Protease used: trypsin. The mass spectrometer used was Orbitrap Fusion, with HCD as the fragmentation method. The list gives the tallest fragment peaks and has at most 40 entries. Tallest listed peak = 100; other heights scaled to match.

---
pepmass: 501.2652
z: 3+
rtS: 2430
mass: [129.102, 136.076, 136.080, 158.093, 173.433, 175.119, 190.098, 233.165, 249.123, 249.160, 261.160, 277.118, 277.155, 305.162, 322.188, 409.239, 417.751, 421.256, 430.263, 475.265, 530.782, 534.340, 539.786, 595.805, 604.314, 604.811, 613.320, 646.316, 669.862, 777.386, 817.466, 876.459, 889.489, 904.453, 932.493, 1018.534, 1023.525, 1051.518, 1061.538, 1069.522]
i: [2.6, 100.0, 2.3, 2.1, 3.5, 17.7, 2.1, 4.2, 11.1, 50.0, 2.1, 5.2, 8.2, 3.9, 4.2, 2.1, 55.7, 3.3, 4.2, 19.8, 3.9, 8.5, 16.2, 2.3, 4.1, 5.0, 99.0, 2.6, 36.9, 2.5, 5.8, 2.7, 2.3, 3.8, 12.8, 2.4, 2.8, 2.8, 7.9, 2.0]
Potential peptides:
#1 YLFEDGSRLVFR - 99%
Modifications: none
Error: +0.8 ppm
Intensity explained: 92%
Backbone bonds with an ion: 9 of 11
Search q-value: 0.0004
Precursor neutral mass: 1500.774 Da
What each peak is: 175.119 y1 +R, 322.188 y2 +F, 421.256 y3 +V, 534.340 y4 +L, 417.751 y7++ +GSR, 475.265 y8++ +D, 539.786 y9++ +E, 613.320 y10++ +F, 669.862 y11++ +L, 277.155 b2 +YL, 158.093 y1-NH3, 305.162 y2-NH3, 817.466 y7-NH3, 409.239 y7-NH3++, 932.493 y8-NH3, 1061.538 y9-NH3, 530.782 y9-H2O++, 604.314 y10-H2O++, 604.811 y10-NH3++, 249.160 a2, 233.165 internal LF-CO, 249.123 internal FE-CO, 261.160 internal LF, 277.118 internal FE, 136.076 imm Y